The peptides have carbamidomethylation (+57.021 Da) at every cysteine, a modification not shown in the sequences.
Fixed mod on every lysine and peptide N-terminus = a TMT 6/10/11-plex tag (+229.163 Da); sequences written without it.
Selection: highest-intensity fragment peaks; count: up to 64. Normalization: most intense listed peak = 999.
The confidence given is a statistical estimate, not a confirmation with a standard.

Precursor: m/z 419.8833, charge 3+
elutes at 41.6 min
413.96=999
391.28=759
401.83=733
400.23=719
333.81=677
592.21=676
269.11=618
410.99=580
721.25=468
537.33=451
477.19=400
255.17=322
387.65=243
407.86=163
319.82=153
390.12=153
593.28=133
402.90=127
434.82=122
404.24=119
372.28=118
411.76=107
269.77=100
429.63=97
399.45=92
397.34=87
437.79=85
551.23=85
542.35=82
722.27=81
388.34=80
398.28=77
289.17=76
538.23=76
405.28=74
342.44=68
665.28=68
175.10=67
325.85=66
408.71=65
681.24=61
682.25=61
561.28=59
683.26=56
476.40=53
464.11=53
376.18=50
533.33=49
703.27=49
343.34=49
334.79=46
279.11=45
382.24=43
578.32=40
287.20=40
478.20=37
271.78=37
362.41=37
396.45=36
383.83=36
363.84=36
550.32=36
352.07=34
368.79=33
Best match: GIHEDSTNR
How sure: 99%
Mods: only the fixed ones; Calculated monoisotopic mass: 1256.6312 Da; Error: -2.5 ppm; Share of listed intensity explained: 61%; Cleavages seen: 8 of 8; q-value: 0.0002; Stretches of unproven order: none
Ion assignments: y1 (175.10); b3++ (269.11); b1 (287.20); y2 (289.17); b4++ (333.81); a2 (372.28); y3 (390.12); b5++ (391.28); b2 (400.23); p-H2O+++ (413.96); y7++ (429.63); b6++ (434.82); y4 (477.19); y4 M+1 (478.20); b3 (537.33); b3 M+1 (538.23); b8++ (542.35); y5 (592.21); y5 M+1 (593.28); y6-H2O (703.27); y6 (721.25); y6 M+1 (722.27)

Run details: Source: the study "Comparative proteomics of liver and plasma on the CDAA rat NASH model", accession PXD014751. The sample under study is from Rattus norvegicus. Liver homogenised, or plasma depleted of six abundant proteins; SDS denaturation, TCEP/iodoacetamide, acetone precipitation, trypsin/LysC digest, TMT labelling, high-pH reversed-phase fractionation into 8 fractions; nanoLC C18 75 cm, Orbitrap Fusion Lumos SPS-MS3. Sample details: strain: Han Wistar (RjHan:WI); time: 12 weeks on diet; diet: CDAA and CSAA animals mixed in one TMT plex. Digestion protease: trypsin. MS/MS on Orbitrap Fusion Lumos, fragmentation by CID. Expect fragment mass errors of up to 0.5 m/z.